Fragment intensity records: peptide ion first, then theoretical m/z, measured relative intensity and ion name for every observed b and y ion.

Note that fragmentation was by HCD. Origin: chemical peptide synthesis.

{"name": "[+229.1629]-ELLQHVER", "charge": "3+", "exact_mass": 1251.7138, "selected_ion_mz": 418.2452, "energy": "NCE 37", "msms": {"472.30": [10000, "b2"], "359.21": [8799, "b1"], "403.23": [5000, "y3"], "175.12": [4199, "y1"], "585.38": [4099, "b3"], "540.29": [3601, "y4"], "304.16": [2000, "y2"], "270.65": [1600, "y4²⁺"], "713.44": [1500, "b4"], "668.35": [800, "y5"], "425.75": [200, "b5²⁺"], "781.43": [200, "y6"], "894.52": [100, "y7"]}}

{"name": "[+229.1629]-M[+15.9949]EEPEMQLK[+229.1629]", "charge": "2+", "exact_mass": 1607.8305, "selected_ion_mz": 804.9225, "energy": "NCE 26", "msms": {"974.55": [10000, "y6"], "635.29": [5000, "b3"], "376.28": [4399, "y1"], "1103.60": [2400, "y7"], "1232.64": [2400, "y8"], "1233.57": [2400, "b8"], "748.46": [2100, "y4"], "489.36": [2000, "y2"], "377.21": [1899, "b1"], "506.25": [1801, "b2"], "861.39": [1600, "b5"], "617.42": [1400, "y3"], "1120.49": [800, "b7"], "992.43": [700, "b6"]}}

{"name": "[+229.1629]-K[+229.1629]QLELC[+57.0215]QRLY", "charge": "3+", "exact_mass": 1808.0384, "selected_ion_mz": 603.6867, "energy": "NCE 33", "msms": {"479.31": [10000, "b4²⁺"], "535.85": [6669, "b5²⁺"], "358.25": [5385, "b2²⁺"], "615.87": [5385, "b6²⁺"], "414.79": [4618, "b3²⁺"], "294.22": [3719, "b1²⁺"], "182.08": [2564, "y1"], "852.44": [2436, "y6"], "679.90": [2181, "b7²⁺"], "981.48": [1924, "y7"], "295.17": [1410, "y2"], "739.36": [1155, "y5"], "579.32": [1026, "y4"], "1094.57": [1026, "y8"], "1222.62": [1026, "y9"], "451.27": [641, "y3"], "587.43": [513, "b1"], "957.61": [257, "b4"]}}

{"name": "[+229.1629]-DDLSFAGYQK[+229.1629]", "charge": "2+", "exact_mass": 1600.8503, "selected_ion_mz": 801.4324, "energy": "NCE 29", "msms": {"460.22": [10000, "b2"], "1142.64": [6099, "y8"], "724.42": [5098, "y4"], "1029.56": [5098, "y7"], "795.46": [4299, "y5"], "345.20": [3799, "b1"], "376.28": [3601, "y1"], "878.45": [3601, "b6"], "660.34": [3101, "b4"], "573.31": [3000, "b3"], "807.41": [2900, "b5"], "1257.67": [2700, "y9"], "942.52": [2300, "y6"], "1098.53": [2300, "b8"], "1226.59": [2200, "b9"], "504.33": [2100, "y2"], "935.47": [1500, "b7"], "667.40": [1300, "y3"]}}